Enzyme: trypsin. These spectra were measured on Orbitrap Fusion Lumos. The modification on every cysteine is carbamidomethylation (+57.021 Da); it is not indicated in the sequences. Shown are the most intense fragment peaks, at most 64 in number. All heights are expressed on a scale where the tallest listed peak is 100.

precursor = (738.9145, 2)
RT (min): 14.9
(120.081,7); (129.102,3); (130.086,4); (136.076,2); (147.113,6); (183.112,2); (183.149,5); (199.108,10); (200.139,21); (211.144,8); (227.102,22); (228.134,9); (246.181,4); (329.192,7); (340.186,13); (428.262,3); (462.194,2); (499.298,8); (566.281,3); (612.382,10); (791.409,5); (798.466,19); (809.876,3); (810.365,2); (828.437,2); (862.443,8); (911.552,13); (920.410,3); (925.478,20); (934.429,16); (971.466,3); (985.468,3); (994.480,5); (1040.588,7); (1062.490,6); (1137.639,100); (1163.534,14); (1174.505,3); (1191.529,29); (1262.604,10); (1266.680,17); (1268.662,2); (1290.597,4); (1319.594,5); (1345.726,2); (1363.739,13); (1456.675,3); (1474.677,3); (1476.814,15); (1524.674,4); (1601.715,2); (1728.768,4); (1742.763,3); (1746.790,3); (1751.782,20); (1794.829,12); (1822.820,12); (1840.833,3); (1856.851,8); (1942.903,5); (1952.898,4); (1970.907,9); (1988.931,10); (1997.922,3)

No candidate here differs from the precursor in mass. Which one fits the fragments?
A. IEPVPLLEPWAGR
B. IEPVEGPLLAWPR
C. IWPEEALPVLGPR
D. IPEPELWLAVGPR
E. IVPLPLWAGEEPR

IPEPELWLAVGPR, option D.

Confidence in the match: 0.99
Explained peaks: 329.192 is y3, 428.262 is y4, 499.298 is y5, 612.382 is y6, 798.466 is y7, 911.552 is y8, 1040.588 is y9, 1137.639 is y10, 1266.680 is y11, 1363.739 is y12, 211.144 is b2, 340.186 is b3, 566.281 is b5, 1345.726 is y12-H2O, 183.149 is a2, 1476.814 is parent, 228.134 is int AVG